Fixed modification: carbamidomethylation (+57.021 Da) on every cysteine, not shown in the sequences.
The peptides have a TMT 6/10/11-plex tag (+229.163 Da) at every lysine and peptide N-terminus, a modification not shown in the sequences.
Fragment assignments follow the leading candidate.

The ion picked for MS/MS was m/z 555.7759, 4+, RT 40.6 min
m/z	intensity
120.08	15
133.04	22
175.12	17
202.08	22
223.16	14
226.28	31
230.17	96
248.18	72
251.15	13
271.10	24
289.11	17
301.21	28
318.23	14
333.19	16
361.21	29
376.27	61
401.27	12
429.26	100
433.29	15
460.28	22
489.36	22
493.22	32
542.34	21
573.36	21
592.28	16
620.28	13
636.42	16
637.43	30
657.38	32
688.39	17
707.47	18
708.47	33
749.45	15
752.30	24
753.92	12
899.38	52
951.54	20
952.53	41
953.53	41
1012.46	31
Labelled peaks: 175.12 -> y1 +R, 333.19 -> y3 +GT, 493.22 -> y4 +C, 592.28 -> y5 +V, 899.38 -> y7 +FC, 1012.46 -> y8 +L, 301.21 -> b1 +A, 429.26 -> b2 +Q, 542.34 -> b3 +L, 657.38 -> b4 +D, 401.27 -> a2, 120.08 -> immonium F, 133.04 -> immonium C(cam), 230.17 -> cleaved tag
Call: AQLDQTGQHLFCVCGTR
Confidence in the match: confident
Close rivals: none in contention
Formula: C90[13C]4H151N28[15N]O29S2 | Share of listed intensity explained: 43% | Bond coverage: 10 of 16 | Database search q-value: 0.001 | Organism: Homo sapiens | Neutral mass: 2219.074 Da | Residues the ladder does not order: Q5-H9, F11-C12, G15-T16

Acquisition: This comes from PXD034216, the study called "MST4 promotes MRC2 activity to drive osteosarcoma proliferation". The sample is from Homo sapiens. Digestion was done with trypsin. Measured on Orbitrap Fusion (HCD).